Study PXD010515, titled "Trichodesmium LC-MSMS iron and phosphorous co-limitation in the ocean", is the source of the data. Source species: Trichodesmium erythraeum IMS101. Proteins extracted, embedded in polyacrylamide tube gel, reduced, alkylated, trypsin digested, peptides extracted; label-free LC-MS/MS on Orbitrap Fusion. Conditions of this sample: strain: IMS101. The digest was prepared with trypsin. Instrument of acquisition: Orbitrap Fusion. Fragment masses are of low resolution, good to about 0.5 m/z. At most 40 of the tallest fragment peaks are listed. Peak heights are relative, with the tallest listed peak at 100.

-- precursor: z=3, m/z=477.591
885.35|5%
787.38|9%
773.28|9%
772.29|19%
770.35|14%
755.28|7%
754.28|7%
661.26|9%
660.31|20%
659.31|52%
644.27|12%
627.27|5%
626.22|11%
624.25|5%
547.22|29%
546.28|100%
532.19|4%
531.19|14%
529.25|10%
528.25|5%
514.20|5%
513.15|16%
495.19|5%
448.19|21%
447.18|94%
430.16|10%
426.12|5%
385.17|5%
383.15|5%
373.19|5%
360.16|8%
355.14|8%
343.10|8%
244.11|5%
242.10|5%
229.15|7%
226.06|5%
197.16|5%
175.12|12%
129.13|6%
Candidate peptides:
  DKEGTLQIVSNAR	confident
Theoretical neutral mass: 1429.7525 Da
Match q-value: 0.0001
Source protein: Anti-sigma-factor antagonist (STAS) domain protein (Tery_2311, Q112N9)
Residues: 26-38
Organism: Trichodesmium erythraeum
Residues the ladder does not order: D1-K2, N11-A12
Fragment annotation: [(175.12, "y1"), (226.06, "b2-H2O"), (229.15, "y2-NH3"), (244.11, "b2"), (343.10, "y3-NH3"), (355.14, "b3-H2O"), (360.16, "y3"), (373.19, "b3"), (385.17, "y7-H2O^2+"), (430.16, "b4"), (447.18, "y4"), (448.19, "y4 iso1"), (513.15, "b5-H2O"), (528.25, "y5-H2O"), (529.25, "y5-NH3"), (531.19, "b5"), (532.19, "b5 iso1"), (546.28, "y5"), (547.22, "y5 iso1"), (626.22, "b6-H2O"), (644.27, "b6"), (659.31, "y6"), (660.31, "y6 iso1"), (754.28, "b7-H2O"), (770.35, "y7-NH3"), (772.29, "b7"), (773.28, "b7 iso1"), (787.38, "y7"), (885.35, "b8")]